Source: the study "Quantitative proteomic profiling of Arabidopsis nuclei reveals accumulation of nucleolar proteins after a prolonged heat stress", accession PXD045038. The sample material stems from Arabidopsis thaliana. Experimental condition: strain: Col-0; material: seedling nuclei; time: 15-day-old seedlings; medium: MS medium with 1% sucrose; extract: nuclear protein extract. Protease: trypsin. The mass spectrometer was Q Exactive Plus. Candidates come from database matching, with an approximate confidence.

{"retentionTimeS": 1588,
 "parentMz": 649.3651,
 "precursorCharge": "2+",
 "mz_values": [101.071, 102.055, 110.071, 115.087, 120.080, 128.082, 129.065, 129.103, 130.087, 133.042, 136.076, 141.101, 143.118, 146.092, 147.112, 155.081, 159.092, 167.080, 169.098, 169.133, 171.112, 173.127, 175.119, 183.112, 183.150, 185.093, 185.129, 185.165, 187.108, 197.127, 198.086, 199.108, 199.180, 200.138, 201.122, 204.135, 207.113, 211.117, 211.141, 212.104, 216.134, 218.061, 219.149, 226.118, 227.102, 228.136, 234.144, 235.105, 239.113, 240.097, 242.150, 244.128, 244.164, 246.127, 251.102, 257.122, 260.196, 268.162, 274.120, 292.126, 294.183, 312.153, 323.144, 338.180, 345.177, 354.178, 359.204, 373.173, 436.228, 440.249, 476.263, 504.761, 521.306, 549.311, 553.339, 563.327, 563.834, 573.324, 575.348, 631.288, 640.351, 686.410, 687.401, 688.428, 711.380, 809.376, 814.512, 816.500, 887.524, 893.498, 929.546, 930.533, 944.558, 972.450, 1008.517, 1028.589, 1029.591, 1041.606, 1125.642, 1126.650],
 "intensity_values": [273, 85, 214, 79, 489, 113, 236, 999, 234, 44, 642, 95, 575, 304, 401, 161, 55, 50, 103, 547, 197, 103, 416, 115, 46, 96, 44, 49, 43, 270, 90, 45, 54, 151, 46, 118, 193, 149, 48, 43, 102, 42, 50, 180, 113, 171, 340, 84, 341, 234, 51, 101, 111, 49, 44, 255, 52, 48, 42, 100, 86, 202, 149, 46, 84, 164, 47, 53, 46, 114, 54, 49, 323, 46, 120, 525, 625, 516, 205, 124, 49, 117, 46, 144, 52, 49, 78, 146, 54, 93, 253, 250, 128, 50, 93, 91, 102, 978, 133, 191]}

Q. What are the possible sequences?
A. QQPGAQISVLTR (confidence 99%)

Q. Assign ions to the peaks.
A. 101.071 a1, 175.119 y1, 226.118 internal-PGA, 239.113 b2-H2O, 240.097 b2-NH3, 257.122 b2, 354.178 b3, 521.306 y10^2, 575.348 y5, 640.351 prec-H2O^2, 688.428 y6, 816.500 y7, 887.524 y8, 944.558 y9, 1041.606 y10

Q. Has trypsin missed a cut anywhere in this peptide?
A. Zero.

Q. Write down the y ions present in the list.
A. y1, y5, y6, y7, y8, y9 and y10.

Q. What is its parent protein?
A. At3g01660 (At3g01660, Q9SS89), residues 234 to 245 (not unique: other genes encoding it, 1).